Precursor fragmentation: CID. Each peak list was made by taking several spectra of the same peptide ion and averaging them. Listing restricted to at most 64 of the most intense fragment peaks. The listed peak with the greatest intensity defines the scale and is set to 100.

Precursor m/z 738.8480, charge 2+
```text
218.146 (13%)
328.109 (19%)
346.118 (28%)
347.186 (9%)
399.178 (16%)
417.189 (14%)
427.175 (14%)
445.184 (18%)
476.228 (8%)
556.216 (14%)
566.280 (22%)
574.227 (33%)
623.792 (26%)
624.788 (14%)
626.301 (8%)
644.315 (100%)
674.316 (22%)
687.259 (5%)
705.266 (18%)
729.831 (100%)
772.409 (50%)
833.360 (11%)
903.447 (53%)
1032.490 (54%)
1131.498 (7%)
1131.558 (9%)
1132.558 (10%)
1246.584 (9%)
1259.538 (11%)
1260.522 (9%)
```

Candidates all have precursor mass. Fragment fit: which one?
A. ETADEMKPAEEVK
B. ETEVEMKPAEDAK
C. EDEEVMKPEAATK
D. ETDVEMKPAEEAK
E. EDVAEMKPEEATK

D, sequence ETDVEMKPAEEAK. Matched fragment ions of the b and y series: 3 for A, 5 for B, 1 for C, 19 for D and 1 for E.

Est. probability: 0.99
What each peak is: {"218.146": "y(2)", "347.186": "y(3)", "476.228": "y(4)", "644.315": "y(6)", "772.409": "y(7)", "903.447": "y(8)", "1032.490": "y(9)", "1131.558": "y(10)", "566.280": "y(10)(2+)", "1246.584": "y(11)", "623.792": "y(11)(2+)", "674.316": "y(12)(2+)", "346.118": "b(3)", "445.184": "b(4)", "574.227": "b(5)", "705.266": "b(6)", "833.360": "b(7)", "417.189": "b(7)(2+)", "1259.538": "b(11)", "626.301": "y(6)-18", "328.109": "b(3)-18", "427.175": "b(4)-18", "556.216": "b(5)-18", "687.259": "b(6)-18", "729.831": "precursor-18(2+)", "1132.558": "y(10) isotope", "1260.522": "b(11) isotope"}